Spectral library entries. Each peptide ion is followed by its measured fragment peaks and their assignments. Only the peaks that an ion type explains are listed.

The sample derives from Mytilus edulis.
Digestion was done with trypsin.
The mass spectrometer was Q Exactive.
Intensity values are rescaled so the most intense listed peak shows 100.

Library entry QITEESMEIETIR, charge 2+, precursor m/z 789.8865
#1 175.1185 = 37 = y1
#2 214.1540 = 53 = a2
#3 224.1393 = 10 = b2-H2O
#4 225.1222 = 14 = b2-NH3
#5 242.1489 = 9 = b2
#6 389.2462 = 8 = y3
#7 760.4151 = 12 = y6
#8 891.4615 = 26 = y7
#9 978.4905 = 40 = y8
#10 1089.5193 = 10 = y9-H2O
#11 1107.5264 = 46 = y9
#12 1236.5760 = 48 = y10
#13 1319.6226 = 9 = y11-H2O
#14 1337.6218 = 100 = y11
Confidence: 0.99

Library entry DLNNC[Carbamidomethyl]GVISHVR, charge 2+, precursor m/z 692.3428
#1 110.0710 = 17 = Imm-H
#2 133.0424 = 6 = Imm-C(cam)
#3 175.1183 = 34 = y1
#4 201.1227 = 100 = a2
#5 211.1072 = 7 = b2-H2O
#6 229.1174 = 42 = b2
#7 274.1858 = 20 = y2
#8 411.2444 = 20 = y3
#9 498.2769 = 74 = y4
#10 611.3621 = 75 = y5
#11 710.4314 = 16 = y6
#12 767.4593 = 79 = y7
#13 927.4807 = 43 = y8
#14 1024.4872 = 11 = y9-NH3
#15 1041.5176 = 33 = y9
#16 1138.5238 = 14 = y10-NH3
#17 1155.5559 = 19 = y10
Confidence: 0.99

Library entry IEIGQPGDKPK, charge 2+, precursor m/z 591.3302
#1 84.0446 = 17 = Imm-E-H2O
#2 84.0810 = 34 = Imm-K-NH3
#3 86.0966 = 100 = Imm-L/I
#4 88.0396 = 4 = Imm-D
#5 101.0708 = 20 = Imm-Q
#6 102.0550 = 11 = Imm-E
#7 129.1019 = 56 = y1-H2O
#8 130.0859 = 11 = y1-NH3
#9 147.1126 = 21 = y1
#10 171.1124 = 7 = int. IG
#11 186.0864 = 9 = int. GQ
#12 215.1385 = 56 = a2
#13 226.1535 = 3 = y2-H2O
#14 243.1333 = 68 = b2
#15 244.1304 = 14 = int. DK
#16 244.1643 = 14 = y2
#17 270.1080 = 13 = int. PGD
#18 282.1423 = 4 = int. EIG-H2O
#19 299.1717 = 14 = int. IGQ
#20 300.1528 = 21 = int. EIG
#21 372.2580 = 12 = y3
#22 376.2041 = 3 = y7-H2O++
#23 376.7005 = 3 = y7-NH3++
#24 398.2018 = 47 = int. PGDK
#25 428.2128 = 7 = int. EIGQ
#26 470.2644 = 7 = y9++
#27 525.7833 = 3 = y10-H2O++
#28 534.7858 = 3 = y10++
#29 623.3461 = 3 = y6-H2O
#30 641.3600 = 94 = y6
#31 826.4379 = 37 = y8
#32 939.5294 = 32 = y9
#33 1068.5579 = 3 = y10
Confidence: 0.99

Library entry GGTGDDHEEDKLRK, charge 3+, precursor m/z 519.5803
#1 110.0714 = 43 = Imm-H
#2 115.0501 = 12 = b2
#3 129.1022 = 50 = y1-H2O
#4 130.0861 = 19 = y1-NH3
#5 147.1125 = 27 = y1
#6 303.2131 = 11 = y2
#7 416.2977 = 39 = y3
#8 425.1420 = 11 = int. GDDH
#9 481.5684 = 13 = y12+++
#10 513.5775 = 16 = precursor-H2O+++
#11 513.9109 = 17 = precursor-NH3+++
#12 527.7851 = 64 = y8++
#13 544.3931 = 29 = y4
#14 576.2941 = 11 = y9-H2O++
#15 585.2990 = 39 = y9++
#16 642.8125 = 33 = y10++
#17 659.4134 = 16 = y5
#18 662.8146 = 16 = y11-NH3++
#19 671.3229 = 100 = y11++
#20 721.8510 = 17 = y12++
#21 788.4639 = 32 = y6
#22 917.5034 = 31 = y7
Confidence: 0.99